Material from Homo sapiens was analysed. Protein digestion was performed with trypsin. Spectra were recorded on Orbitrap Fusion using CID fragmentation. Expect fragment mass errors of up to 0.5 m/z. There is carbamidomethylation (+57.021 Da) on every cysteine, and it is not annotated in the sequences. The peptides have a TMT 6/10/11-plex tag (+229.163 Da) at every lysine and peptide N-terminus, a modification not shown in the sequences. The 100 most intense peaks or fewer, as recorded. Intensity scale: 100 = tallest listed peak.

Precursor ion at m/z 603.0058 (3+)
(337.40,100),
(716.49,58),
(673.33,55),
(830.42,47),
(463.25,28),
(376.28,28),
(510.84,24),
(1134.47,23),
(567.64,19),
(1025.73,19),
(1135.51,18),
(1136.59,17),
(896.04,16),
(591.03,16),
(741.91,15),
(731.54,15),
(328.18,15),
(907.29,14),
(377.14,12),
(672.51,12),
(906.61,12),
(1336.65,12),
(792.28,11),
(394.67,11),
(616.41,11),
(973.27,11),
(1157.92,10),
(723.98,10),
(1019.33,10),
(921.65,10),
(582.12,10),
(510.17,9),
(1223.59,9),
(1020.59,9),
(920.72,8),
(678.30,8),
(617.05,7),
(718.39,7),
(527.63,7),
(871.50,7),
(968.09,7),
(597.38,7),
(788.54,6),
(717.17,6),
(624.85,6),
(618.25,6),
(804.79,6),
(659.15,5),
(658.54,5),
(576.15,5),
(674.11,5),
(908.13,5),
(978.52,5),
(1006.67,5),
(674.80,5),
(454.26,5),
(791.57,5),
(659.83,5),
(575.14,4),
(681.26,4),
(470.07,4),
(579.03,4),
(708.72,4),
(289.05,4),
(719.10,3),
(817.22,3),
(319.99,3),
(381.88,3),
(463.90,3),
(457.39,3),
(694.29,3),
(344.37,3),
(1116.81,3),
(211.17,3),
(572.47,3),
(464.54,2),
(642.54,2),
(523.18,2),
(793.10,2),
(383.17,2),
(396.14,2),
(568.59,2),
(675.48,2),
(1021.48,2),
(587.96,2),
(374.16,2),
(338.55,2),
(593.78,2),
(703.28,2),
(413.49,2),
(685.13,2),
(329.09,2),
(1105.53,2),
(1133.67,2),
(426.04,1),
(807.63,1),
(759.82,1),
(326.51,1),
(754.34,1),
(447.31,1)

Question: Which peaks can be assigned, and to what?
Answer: 337.40 y4++, 376.28 y1, 394.67 y5++, 463.25 y2, 510.17 b6++, 567.64 b7++, 616.41 b8++, 658.54 y9++, 673.33 y4, 678.30 b3, 716.49 b10++, 788.54 y5, 1019.33 b6, 1134.47 b7, 1135.51 b7 M+1

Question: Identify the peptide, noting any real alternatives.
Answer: {"FDWLDLDPLSK": "99%"}

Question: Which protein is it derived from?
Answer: Phosphatidylinositol 4-phosphate 3-kinase C2 domain-containing subunit alpha (PIK3C2A, O00443), residues 268 to 278.

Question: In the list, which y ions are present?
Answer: y1, y2, y4, y5 and y9.

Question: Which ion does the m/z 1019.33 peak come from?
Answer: m/z 1019.33 corresponds to b6, i.e. the first 6 residues (FDWLDL), charge 1+.

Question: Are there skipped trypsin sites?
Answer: No.